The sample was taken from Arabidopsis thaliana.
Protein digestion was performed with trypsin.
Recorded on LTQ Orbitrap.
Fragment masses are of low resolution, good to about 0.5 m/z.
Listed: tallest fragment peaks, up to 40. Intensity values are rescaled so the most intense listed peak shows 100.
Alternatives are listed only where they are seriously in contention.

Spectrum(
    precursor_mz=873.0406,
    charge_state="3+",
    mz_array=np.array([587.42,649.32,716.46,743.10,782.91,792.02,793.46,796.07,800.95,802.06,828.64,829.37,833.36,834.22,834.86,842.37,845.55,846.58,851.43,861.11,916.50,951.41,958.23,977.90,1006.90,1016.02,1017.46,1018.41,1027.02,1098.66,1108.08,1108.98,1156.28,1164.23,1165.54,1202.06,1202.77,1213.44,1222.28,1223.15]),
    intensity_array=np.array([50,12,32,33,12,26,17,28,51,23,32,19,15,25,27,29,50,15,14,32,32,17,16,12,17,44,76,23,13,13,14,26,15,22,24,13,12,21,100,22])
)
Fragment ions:
1222.28  b23(2+)
1017.46  y9
800.95  b15(2+)
587.42  y5
845.55  y7
1016.02  b19(2+)
916.50  y8
716.46  y6
842.37  b16-18(2+)
834.86  y23(3+)
1108.98  b21(2+)
792.02  b15-18(2+)
1165.54  b22(2+)
1018.41  y9 13C
1006.90  b19-18(2+)
951.41  b18(2+)
846.58  y7 13C
851.43  b16(2+)
1202.06  y22(2+)
649.32  b12-18(2+)
782.91  y21(3+)
Interpretation: DVGDC(+57.02)S(+79.97)SEGRATDGLTAEEGELIR
Conf.: very weak
Not ruled out: DVGDC(+57.02)SSEGRAT(+79.97)DGLTAEEGELIR (very weak); DVGDC(+57.02)SS(+79.97)EGRATDGLTAEEGELIR (very weak)